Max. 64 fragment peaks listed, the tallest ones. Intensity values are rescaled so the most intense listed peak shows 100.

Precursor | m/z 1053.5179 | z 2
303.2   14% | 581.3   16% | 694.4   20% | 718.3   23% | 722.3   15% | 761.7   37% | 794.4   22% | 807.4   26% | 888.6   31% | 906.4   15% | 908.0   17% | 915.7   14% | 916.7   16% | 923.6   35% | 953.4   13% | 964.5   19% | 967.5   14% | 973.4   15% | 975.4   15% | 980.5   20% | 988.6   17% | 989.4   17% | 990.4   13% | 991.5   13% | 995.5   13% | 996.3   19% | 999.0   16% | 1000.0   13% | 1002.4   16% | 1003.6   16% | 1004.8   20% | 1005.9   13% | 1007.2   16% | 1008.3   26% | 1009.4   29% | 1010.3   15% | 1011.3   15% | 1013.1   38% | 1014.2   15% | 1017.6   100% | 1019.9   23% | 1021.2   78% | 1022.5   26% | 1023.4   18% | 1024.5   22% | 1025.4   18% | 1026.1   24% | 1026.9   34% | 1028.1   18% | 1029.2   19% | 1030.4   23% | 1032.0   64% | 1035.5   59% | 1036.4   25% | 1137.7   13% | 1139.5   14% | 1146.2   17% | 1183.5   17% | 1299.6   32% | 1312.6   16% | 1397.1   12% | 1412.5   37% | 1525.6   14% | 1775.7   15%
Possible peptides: {"[+229.1629]-TYSILC[+57.0215]SEEYTIQNR": "confident, 99%"}
Modified residues: a TMT 6/10/11-plex tag on the N-terminus and carbamidomethylation on C6; Calculated mass: 2105.0302 Da; Error: -4.3 ppm; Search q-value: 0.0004
Labelled peaks:
a1 303.2
b3 581.3
b4 694.4
y6 794.4
b5 807.4
y14^2 888.6
y7-NH3 906.4
y7 923.6
b6 967.5
y9 1139.5
b8 1183.5
y10 1299.6
b9 1312.6
y11 1412.5
y12 1525.6
y14 1775.7

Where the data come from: Species of origin: Sus scrofa domesticus. Sample details: material: lung tissue; tmt mix: control and hydrogen sulfide inhalation lung samples; fraction: fraction 4. enzyme=trypsin. How were the spectra acquired? On Orbitrap Fusion Lumos, using CID. Fragments were measured at unit resolution, so match them within 0.5 m/z.